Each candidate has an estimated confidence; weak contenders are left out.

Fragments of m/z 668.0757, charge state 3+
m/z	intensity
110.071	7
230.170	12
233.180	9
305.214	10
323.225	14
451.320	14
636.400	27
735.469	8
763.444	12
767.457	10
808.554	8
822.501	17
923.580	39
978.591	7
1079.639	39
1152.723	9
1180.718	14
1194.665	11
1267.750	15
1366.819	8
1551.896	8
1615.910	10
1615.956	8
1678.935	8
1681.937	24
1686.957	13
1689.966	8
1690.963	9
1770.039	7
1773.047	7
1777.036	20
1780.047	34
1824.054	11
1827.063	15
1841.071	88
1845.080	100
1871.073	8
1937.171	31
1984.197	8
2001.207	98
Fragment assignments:
whole tag 305.214
y1 451.320
y3 636.400
y4 735.469
b2 808.554
y5 822.501
b3 923.580
y7 978.591
y8 1079.639
a6 1152.723
b6 1180.718
y9 1194.665
b7 1267.750
b8 1366.819
b10 1551.896
Possible identities:
1) [TMTpro]-AK[TMTpro]N[Deamidated]TGVSVGQK[TMTpro]: 0.99
Modifications: a TMTpro tag on the N-terminus, a TMTpro tag on K2, deamidation on N3 and a TMTpro tag on K11 | Formula: C69[13C]21H155N17[15N]6O26 | Monoisotopic mass: 2001.2040 Da | Backbone bonds with an ion: 7 of 10 | Species: Rattus norvegicus

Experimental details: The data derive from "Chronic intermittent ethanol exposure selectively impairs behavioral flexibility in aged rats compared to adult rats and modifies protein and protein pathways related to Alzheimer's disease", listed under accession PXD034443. The sample originates from Rattus norvegicus. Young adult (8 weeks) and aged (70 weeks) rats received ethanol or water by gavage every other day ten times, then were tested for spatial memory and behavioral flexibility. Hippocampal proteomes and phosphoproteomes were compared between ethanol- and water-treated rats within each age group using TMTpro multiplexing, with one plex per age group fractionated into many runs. Conditions of this sample: material: hippocampus; time: aged (70 weeks old at start); tmt mix: ethanol gavage and water gavage rats; fraction: 11. Protease used: trypsin. The instrument in this experiment was Q Exactive HF.